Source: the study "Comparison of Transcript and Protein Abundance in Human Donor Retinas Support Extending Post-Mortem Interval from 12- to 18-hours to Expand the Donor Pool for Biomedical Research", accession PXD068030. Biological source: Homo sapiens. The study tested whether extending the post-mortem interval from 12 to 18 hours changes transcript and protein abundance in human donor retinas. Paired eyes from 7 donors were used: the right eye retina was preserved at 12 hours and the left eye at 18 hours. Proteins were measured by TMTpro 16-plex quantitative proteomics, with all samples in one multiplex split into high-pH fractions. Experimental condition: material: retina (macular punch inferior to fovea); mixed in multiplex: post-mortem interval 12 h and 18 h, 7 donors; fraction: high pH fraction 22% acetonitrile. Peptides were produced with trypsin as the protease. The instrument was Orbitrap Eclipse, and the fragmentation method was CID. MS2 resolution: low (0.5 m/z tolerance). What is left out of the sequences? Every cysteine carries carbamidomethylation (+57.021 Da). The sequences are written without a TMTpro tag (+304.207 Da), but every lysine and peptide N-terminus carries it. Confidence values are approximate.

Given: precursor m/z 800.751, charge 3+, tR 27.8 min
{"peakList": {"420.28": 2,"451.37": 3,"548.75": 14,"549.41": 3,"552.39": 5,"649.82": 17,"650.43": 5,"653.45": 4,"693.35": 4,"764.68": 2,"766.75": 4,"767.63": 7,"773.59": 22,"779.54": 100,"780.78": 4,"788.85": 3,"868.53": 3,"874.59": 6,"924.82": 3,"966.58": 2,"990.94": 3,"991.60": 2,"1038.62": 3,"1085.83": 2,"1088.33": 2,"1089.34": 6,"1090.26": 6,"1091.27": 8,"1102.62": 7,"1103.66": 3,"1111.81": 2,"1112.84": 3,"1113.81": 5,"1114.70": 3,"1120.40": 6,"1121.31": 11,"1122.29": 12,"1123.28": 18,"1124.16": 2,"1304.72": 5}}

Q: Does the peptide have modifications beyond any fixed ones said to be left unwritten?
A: Yes, the following: oxidation on M8.

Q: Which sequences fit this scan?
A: DKEDSDSM[Oxidation]TNTTK [99%]

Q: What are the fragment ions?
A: 420.28 (b1) | 451.37 (y1) | 548.75 (b4^2) | 552.39 (y2) | 649.82 (b6^2) | 653.45 (y3) | 693.35 (b7^2) | 767.63 (y4) | 868.53 (y5) | 874.59 (b10^2) | 966.58 (b12-H2O^2) | 1102.62 (y7) | 1103.66 (y7 M+1) | 1304.72 (y9)

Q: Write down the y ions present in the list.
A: y1, y2, y3, y4, y5, y7 and y9.

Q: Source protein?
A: Protein AHNAK2 (AHNAK2, Q8IVF2), residues 635 to 647.